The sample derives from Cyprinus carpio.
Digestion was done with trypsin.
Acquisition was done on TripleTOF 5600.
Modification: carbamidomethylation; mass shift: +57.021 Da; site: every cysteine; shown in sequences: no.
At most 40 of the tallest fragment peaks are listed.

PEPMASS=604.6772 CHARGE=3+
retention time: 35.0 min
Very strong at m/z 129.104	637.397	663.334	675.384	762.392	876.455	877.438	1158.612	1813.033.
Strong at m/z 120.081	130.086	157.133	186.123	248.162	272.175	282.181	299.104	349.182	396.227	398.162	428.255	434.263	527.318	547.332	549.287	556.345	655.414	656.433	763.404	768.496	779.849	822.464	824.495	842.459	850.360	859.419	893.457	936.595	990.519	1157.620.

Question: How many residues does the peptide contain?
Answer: Residue count: 17.

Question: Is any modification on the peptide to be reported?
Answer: No modifications to list.

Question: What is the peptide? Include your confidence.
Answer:
1. KGELKVPAINVNDSVTK (confidence 0.99)

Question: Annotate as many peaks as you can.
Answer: {"129.104": "y1-H2O", "130.086": "y1-NH3", "186.123": "b2", "248.162": "y2", "282.181": "internal PAI", "396.227": "internal PAIN", "428.255": "b4", "434.263": "y4", "549.287": "y5", "556.345": "b5", "637.397": "b6-H2O", "655.414": "b6", "663.334": "y6", "762.392": "y7", "842.459": "y16++", "859.419": "y8-NH3", "876.455": "y8", "936.595": "b9", "1157.620": "y11"}

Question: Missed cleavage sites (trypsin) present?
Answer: n = 2; after K1 and K5.

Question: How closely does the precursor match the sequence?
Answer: By calculation the m/z is 604.6790, which means an error of -3.0 ppm.

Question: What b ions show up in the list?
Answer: b2, b4, b5, b6 and b9.

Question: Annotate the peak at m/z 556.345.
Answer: The peak at m/z 556.345 is b5: the first 5 residues (KGELK), charge 1+.